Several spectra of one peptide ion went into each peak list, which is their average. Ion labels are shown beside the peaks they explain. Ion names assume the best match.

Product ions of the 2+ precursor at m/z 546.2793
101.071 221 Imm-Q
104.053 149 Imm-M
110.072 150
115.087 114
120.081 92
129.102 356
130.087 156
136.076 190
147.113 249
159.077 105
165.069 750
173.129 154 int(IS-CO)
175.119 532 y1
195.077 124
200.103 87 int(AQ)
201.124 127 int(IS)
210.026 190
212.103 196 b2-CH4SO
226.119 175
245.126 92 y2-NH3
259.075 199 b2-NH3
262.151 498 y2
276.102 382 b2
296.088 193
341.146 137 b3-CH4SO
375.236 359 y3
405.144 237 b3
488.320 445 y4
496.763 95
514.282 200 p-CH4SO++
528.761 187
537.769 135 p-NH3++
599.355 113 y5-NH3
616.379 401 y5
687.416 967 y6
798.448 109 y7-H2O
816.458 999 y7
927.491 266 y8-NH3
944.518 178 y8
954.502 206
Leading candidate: M[+15.9949]QEAQLISR
Posterior probability: 99%
Formula: C44H78N14O16S
Theoretical neutral mass: 1090.5441 Da
Share of listed intensity explained: 68%
Backbone bonds with an ion: 8 of 8
Stretches of unproven order: none

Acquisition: The sample was taken from Escherichia coli. MS/MS fragmentation: HCD.